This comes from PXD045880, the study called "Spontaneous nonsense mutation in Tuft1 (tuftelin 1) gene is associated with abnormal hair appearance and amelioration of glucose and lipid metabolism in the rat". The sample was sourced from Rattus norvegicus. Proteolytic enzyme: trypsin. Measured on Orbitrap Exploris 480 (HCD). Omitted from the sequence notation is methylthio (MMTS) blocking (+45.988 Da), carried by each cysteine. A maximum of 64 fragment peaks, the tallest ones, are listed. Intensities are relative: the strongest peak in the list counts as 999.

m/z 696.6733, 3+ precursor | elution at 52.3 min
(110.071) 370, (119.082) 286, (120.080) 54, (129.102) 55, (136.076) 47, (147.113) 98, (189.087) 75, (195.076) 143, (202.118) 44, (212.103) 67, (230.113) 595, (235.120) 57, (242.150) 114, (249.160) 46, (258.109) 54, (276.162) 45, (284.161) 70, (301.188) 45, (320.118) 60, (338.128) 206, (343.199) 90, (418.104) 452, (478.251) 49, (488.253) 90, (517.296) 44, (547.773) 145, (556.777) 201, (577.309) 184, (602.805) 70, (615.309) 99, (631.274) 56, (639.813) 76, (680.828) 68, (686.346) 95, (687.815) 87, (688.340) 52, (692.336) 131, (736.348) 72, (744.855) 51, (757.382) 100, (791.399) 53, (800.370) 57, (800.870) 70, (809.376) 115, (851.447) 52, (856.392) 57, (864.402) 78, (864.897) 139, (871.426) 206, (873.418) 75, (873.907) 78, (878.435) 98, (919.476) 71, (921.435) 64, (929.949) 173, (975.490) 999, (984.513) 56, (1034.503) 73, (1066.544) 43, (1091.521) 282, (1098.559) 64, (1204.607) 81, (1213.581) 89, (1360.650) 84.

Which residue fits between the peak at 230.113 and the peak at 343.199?
The spacing comes out at 113.086. That corresponds to leucine or isoleucine (L/I), residue mass 113.084.

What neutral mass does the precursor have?
Subtract 1.00728 from the m/z and multiply the result by 3: 2086.998 Da.

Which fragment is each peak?
147.113 [y(1)], 478.251 [y(4)], 615.309 [y(5)], 686.346 [y(6)], 757.382 [y(7)], 871.426 [y(8)], 984.513 [y(9)], 1098.559 [y(10)], 1213.581 [y(11)], 1360.650 [y(12)], 680.828 [y(12) 2+], 744.855 [y(13) 2+], 809.376 [y(14) 2+], 929.949 [y(16) 2+], 230.113 [b(2)], 343.199 [b(3)], 129.102 [y(1)-H2O], 736.348 [y(13)-NH3 2+], 800.370 [y(14)-H2O 2+], 800.870 [y(14)-NH3 2+], 864.402 [y(15)-H2O 2+], 864.897 [y(15)-NH3 2+], 921.435 [y(16)-NH3 2+], 212.103 [b(2)-H2O], 202.118 [a(2)], 110.071 [H immonium], 120.080 [F immonium]

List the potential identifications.
* TQLQEQFDNLNAAHETTK | 99%
Probable second peptide in the scan: MCHPSVDGFTPR (2+, m/z 696.80): 418.104 [b(3)], 577.309 [y(5)], 692.336 [y(6)], 791.399 [y(7)], 878.435 [y(8)], 975.490 [y(9)]